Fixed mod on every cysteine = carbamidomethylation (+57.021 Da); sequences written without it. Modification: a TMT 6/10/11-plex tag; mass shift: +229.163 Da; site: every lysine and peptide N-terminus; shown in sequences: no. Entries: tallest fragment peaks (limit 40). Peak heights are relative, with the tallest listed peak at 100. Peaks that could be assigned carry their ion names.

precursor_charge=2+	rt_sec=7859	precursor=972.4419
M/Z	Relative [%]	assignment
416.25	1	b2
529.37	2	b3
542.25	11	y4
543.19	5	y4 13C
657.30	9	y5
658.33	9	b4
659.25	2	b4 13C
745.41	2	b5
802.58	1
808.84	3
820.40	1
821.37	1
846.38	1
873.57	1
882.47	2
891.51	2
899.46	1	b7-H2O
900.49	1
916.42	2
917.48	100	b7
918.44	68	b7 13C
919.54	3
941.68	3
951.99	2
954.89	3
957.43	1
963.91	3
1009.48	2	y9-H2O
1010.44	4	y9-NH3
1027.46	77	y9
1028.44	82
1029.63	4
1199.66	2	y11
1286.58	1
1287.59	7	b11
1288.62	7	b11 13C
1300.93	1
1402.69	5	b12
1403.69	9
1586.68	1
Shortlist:
#1 EGIESGDPGTDDGRFY | 0.99
Mods: only the fixed ones
Monoisotopic mass: 1942.8748 Da
Precursor error: -2.8 ppm
Matched intensity: 71%
Measured neutral mass: 1942.869 Da
Cleavage: one end was not made by the enzyme
Residues the ladder does not order: E1-G2, G6-D7, P8-D11, G13-Y16

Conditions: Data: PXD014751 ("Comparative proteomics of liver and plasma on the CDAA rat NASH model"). Derived from Rattus norvegicus. Sample details: strain: Han Wistar (RjHan:WI); time: 12 weeks on diet; diet: CDAA and CSAA animals mixed in one TMT plex. The protease used was trypsin. For these measurements the instrument was Orbitrap Fusion Lumos and fragmentation was done by CID. Expect fragment mass errors of up to 0.5 m/z.